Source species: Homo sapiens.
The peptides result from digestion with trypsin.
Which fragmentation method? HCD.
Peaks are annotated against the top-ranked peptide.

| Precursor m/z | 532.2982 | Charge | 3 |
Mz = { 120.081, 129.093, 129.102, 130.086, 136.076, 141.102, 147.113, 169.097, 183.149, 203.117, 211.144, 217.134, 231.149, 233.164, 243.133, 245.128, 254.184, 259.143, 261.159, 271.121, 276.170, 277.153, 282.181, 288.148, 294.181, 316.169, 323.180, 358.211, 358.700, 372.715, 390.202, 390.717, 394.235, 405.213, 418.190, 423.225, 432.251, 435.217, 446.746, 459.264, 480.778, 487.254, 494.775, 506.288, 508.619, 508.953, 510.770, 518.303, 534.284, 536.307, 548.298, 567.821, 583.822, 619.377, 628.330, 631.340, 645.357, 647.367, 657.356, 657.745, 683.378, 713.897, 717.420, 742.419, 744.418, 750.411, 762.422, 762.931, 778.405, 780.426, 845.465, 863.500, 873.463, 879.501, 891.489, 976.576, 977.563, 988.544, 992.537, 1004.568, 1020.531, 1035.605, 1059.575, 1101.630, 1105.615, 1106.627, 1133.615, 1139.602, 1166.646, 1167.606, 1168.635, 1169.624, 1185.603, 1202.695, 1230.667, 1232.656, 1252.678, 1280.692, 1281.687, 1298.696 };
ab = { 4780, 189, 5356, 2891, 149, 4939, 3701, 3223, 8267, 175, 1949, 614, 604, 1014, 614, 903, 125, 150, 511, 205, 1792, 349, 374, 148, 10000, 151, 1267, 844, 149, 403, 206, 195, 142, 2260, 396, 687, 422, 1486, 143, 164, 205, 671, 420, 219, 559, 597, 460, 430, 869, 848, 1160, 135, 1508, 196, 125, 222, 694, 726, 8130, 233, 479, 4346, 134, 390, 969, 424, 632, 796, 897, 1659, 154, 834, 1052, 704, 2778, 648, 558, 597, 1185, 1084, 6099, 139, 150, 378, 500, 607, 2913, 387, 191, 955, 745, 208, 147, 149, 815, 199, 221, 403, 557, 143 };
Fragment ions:
y1 +K	147.113
y2 +F	294.181
y3 +E	423.225
y4 +L	536.307
y5 +F	683.378
y6 +P	780.426
y6++	390.717
y7 +V	879.501
y8 +R	1035.605
y8++	518.303
y9 +M	1166.646
y9++	583.822
y10++ +F	657.356
y11++ +I	713.897
y12++ +P	762.422
y12+++	508.619
b2 +AP	169.097
b3 +I	282.181
b6++ +FMR	358.700
b9 +VPF	1059.575
y1-H2O	129.102
y1-NH3	130.086
y2-H2O	276.170
y2-NH3	277.153
y3-H2O	405.213
a2	141.102
a3	254.184
internal PI-CO	183.149
internal PI	211.144
internal PF-CO	217.134
internal IF-CO	233.164
internal LE	243.133
internal PF	245.128
internal IF	261.159
internal MR	288.148
internal PIF	358.211
internal FLE	390.202
internal FMR	435.217
internal PFLE	487.254
internal FMRV	534.284
internal IFMR	548.298
internal PIFMR	645.357
internal PIFMRV	744.418
F immonium	120.081
y12+++ 13C	508.953
y12++ 13C	762.931
Best hit: APIFMRVPFLEFK (99%)
Modifications: none; Theoretical neutral mass: 1593.8741 Da; Precursor error: -0.9 ppm; Matched intensity: 71%; Bond coverage: 12 of 12; Measured neutral mass: 1593.873 Da